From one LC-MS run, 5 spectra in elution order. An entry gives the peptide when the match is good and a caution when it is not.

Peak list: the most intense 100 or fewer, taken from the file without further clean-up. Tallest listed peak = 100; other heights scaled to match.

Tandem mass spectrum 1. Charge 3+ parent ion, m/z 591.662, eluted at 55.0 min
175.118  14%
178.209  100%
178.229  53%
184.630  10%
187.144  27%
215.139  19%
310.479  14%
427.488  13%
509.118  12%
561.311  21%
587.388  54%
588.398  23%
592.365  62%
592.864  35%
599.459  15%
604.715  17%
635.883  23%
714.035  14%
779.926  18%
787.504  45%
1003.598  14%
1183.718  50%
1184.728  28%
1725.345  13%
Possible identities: {"ITGC(+57.02)ASPGK(+114.04)TVTIVVR": 0.90}
Elemental formula: C75H133N23O24S | Monoisotopic mass: 1771.9615 Da | Protein's organism: Homo sapiens
Assigned peaks: 175.118 (y1), 187.144 (a2), 215.139 (b2), 587.388 (y5), 635.883 (y11(2+)), 779.926 (y14(2+)), 787.504 (y7), 1183.718 (y10), 1184.728 (y10+i)

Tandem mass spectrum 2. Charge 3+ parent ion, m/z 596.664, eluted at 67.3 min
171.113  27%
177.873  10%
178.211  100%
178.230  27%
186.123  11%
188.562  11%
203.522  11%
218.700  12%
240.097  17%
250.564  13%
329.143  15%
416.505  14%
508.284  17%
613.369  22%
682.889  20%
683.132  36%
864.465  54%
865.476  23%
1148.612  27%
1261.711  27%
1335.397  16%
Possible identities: {"VAEQVLNAVNK(+114.04)GLYR": 0.90}
Elemental formula: C78H130N24O24 | Monoisotopic mass: 1786.9690 Da | Protein's organism: Homo sapiens
Assigned peaks: 171.113 (b2), 329.143 (AEQ internal), 508.284 (y4), 864.465 (y6), 865.476 (y6+i), 1148.612 (y9), 1261.711 (y10)

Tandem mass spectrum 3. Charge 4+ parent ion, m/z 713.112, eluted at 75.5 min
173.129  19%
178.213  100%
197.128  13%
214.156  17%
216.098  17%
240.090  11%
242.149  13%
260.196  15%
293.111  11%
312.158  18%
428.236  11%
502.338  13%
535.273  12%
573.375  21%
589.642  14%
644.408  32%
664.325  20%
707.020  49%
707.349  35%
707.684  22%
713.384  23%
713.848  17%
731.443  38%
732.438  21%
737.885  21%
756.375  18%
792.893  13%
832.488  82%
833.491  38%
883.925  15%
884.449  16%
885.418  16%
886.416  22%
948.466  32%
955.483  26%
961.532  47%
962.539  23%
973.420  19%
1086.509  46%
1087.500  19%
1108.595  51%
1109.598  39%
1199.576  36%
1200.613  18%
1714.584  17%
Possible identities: {"LSELDDRADALQAGASQFETSAAK(+114.04)LK": 0.90}
Elemental formula: C120H197N35O45 | Monoisotopic mass: 2848.4203 Da
Assigned peaks: 173.129 (a2), 214.156 (LQ-28 internal), 216.098 (SQ internal), 242.149 (LQ internal), 260.196 (y2), 312.158 (b3-18), 502.338 (y3), 573.375 (y4), 644.408 (y5), 664.325 (b12(2+)), 731.443 (y6), 832.488 (y7), 833.491 (y7+i), 961.532 (y8), 962.539 (y8+i), 1086.509 (b10), 1108.595 (y9), 1109.598 (y9+i), 1199.576 (b11)

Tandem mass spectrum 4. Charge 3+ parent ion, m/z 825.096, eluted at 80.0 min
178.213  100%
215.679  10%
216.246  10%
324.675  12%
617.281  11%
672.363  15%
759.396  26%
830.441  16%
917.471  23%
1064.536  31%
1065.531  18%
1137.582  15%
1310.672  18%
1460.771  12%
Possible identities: {"VTSVVFHPSQDLVFSASPDATIR": 0.90}
Elemental formula: C111H173N29O35 | Monoisotopic mass: 2472.2649 Da | Protein's organism: Homo sapiens
Assigned peaks: 672.363 (y6), 759.396 (y7), 830.441 (y8), 917.471 (y9), 1064.536 (y10), 1065.531 (y10+i), 1310.672 (b12)

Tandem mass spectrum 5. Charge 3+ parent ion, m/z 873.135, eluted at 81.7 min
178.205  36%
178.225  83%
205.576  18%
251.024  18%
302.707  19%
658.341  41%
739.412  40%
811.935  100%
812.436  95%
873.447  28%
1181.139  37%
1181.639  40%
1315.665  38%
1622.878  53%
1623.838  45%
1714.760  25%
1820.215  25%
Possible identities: {"QQPPAVQFVPPLPEWK(+114.04)TSAVQR": 0.60}
Assigned peaks: 658.341 (y10(2+)), 811.935 (y13(2+)), 812.436 (y13(2+)+i), 1181.139 (y20(2+)), 1181.639 (y20(2+)+i), 1315.665 (y10), 1622.878 (y13)

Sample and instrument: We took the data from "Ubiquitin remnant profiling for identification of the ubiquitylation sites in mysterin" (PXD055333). The sample derives from Homo sapiens. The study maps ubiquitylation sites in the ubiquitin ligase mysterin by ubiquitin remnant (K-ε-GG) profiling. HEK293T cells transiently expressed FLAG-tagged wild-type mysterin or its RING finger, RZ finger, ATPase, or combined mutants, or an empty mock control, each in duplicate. Experimental condition: strain: HEK293T; material: cells; genotype: mysterin RING finger and ATPase mutant (H4014N/K2426A/K2775A) overexpression; extract: K-ε-GG ubiquitin remnant peptide enrichment. Proteins were subjected to digestion with trypsin. MS2 spectra: HCD, acquired on Orbitrap Fusion Lumos.